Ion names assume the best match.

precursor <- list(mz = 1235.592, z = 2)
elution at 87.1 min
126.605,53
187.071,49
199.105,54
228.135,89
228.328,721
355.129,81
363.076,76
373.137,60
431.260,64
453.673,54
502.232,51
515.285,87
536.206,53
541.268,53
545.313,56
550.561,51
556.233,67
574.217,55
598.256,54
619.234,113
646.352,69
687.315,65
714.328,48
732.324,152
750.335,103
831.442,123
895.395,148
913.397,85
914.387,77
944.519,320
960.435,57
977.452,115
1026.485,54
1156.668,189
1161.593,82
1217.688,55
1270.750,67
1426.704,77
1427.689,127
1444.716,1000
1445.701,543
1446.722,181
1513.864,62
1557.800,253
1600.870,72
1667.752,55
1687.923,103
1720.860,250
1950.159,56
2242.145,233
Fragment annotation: 1444.716 -> y14, 1557.800 -> y15, 1720.860 -> y16, 732.324 -> b7-H2O, 895.395 -> b8-H2O, 1427.689 -> y14-NH3, 619.234 -> b6-H2O, 750.335 -> b7, 515.285 -> y5, 913.397 -> b8, 1161.593 -> y11, 355.129 -> b4-H2O, 1426.704 -> y14-H2O, 373.137 -> b4, 1026.485 -> b9, 536.206 -> b5, 187.071 -> b2
Best candidate: EGGEYTLYIPADLAYGNQSPSPK, probable
PTMs: none | Calculated mass: 2469.1700 Da | Bonds covered: 8 of 22 | From protein: Peptidyl-prolyl cis-trans isomerase (fkpA, A0AAX2J548) | Order not fixed by the main ion series: E1-G2, G3-E4, T6-L7, P10-D12, L13-Q18, S19-K23
Likely interfering peptide: VQPSENQSSGWILVLNATNGGAVK [z=2] - 228.135 -> b2, 541.268 -> b5, 646.352 -> y7, 831.442 -> y9, 944.519 -> y10, 1156.668 -> y12, 2242.145 -> y22

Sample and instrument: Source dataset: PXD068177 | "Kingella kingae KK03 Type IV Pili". Species of origin: Kingella kingae PYKK081. Experimental condition: strain: KK03; genotype: wild type; material: purified type IV pili; medium: chocolate agar. Protease: trypsin. Measured on Orbitrap Exploris 480.